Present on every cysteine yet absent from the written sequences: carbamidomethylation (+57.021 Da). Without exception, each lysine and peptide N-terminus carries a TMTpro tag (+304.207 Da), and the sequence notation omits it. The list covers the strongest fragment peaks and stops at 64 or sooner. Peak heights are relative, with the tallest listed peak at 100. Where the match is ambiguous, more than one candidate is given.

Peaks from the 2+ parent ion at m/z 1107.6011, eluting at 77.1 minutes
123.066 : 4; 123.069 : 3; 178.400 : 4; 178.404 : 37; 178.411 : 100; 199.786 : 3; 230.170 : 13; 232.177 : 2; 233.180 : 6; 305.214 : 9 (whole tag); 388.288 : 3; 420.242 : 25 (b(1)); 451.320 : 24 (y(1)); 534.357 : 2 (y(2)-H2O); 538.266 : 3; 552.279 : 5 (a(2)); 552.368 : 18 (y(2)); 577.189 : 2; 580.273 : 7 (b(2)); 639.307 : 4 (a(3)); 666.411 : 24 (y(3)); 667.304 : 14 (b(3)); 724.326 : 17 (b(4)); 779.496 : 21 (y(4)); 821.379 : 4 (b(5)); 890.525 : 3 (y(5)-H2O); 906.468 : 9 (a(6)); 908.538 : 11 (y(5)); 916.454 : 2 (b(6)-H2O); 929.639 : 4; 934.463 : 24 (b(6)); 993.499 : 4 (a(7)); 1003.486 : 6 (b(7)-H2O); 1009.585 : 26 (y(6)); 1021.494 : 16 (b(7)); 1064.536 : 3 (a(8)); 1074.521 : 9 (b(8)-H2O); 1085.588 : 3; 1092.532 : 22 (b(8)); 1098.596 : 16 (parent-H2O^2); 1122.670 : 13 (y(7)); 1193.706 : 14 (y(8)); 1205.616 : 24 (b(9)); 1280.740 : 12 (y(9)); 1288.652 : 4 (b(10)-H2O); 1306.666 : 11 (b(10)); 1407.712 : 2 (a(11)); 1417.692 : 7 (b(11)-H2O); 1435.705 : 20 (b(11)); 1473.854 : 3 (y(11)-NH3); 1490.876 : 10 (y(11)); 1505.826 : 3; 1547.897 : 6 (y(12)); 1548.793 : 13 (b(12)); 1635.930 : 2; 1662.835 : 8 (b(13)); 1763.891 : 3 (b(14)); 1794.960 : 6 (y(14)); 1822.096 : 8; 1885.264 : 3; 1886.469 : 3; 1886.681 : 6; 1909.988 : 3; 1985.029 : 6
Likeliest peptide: DCSGPLSALTELNTK (confidence 99%)
Molecular formula: C82[13C]14H162N20[15N]4O32S
Monoisotopic mass: 2213.1859 Da
Precursor mass error: +0.8 ppm
Cleavages seen: 14 of 14
From protein: Vesicle transport protein SEC20 (BNIP1, Q12981)
Residues: 32-46
Stretches of unproven order: none

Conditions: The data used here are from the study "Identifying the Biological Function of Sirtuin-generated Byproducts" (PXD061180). Material from Homo sapiens was analysed. Recorded for this sample: strain: HCT116; material: cell lysate; extract: soluble fraction after 48-58 °C heat gradient; multiplexed treatments: water control, O-acetyl-ADP-ribose, ADP-ribose, nicotinamide, NAD, AMP (1 mM each). Protease: trypsin. Spectra were acquired by HCD fragmentation; the instrument was Orbitrap Fusion Lumos.